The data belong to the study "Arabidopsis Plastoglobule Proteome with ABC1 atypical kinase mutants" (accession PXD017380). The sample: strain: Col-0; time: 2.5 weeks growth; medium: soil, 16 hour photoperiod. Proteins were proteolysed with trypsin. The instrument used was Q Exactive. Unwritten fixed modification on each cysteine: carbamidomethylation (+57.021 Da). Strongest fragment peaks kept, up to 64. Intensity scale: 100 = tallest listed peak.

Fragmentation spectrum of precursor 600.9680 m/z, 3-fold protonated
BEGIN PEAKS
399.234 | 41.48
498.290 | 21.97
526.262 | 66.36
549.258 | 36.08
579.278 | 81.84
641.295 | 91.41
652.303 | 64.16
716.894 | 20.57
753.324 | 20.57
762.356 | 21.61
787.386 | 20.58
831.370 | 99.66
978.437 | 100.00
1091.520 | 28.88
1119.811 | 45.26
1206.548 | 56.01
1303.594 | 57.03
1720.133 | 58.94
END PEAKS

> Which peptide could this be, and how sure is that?
ADVLVPDIFW[+3.9949]DYTSR (confidence 90%)

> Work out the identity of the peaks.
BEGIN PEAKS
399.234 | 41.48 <unassigned>
498.290 | 21.97 <b5>
526.262 | 66.36 <y4>
549.258 | 36.08 <unassigned>
579.278 | 81.84 <unassigned>
641.295 | 91.41 <y5>
652.303 | 64.16 <y10^2+>
716.894 | 20.57 <unassigned>
753.324 | 20.57 <unassigned>
762.356 | 21.61 <unassigned>
787.386 | 20.58 <unassigned>
831.370 | 99.66 <y6>
978.437 | 100.00 <y7>
1091.520 | 28.88 <y8>
1119.811 | 45.26 <unassigned>
1206.548 | 56.01 <y9>
1303.594 | 57.03 <y10>
1720.133 | 58.94 <unassigned>
END PEAKS

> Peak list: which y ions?
y4, y5, y6, y7, y8, y9 and y10.

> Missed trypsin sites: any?
No missed cleavages.

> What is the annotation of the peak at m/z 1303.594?
mz=1303.594; ion=y10; description=the last 10 residues (PDIFWDYTSR), charge 1+

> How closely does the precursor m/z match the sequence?
Since the calculated m/z is 600.9649, the error works out to +5.1 ppm.